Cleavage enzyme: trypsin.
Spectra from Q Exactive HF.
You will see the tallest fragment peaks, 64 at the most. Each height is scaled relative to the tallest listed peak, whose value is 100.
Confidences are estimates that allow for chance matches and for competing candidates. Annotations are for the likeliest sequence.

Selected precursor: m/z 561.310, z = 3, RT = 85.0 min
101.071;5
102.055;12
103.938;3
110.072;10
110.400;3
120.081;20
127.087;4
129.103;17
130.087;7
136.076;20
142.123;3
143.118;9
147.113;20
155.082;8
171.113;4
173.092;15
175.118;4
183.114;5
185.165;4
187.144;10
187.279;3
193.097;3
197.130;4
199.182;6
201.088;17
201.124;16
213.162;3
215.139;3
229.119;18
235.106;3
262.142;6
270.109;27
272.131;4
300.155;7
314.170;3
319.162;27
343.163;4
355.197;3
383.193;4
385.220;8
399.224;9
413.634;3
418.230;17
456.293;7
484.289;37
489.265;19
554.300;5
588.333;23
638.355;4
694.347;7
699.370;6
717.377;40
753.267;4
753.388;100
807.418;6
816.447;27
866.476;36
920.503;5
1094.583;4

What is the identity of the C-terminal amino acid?
Lysine (K).

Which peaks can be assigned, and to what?
753.388 -> b7+, 717.377 -> y7+, 484.289 -> b4+, 866.476 -> b8+, 319.162 -> y3+, 270.109 -> int. PGD, 816.447 -> y8+, 588.333 -> y6+, 147.113 -> y1+, 489.265 -> y5+, 229.119 -> int. DI, 418.230 -> y4+, 129.103 -> y1-H2O+, 201.124 -> int. DI-CO, 102.055 -> imm. E, 399.224 -> int. VEVA, 143.118 -> int. VA-CO, 155.082 -> int. PG, 385.220 -> b3+, 130.087 -> y1-NH3+, 300.155 -> int. EVA, 456.293 -> a4+, 699.370 -> y7-H2O+, 262.142 -> y2+, 127.087 -> int. PG-CO, 171.113 -> int. VA, 185.165 -> int. IV-CO, 638.355 -> b6+, 1094.583 -> b10+, 272.131 -> b2+, 383.193 -> int. PGDI, 197.130 -> int. VP, 343.163 -> int. AVGD, 213.162 -> int. IV

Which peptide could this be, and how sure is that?
RDIVPGDIVEVAVGDK
Chance of being right: 99%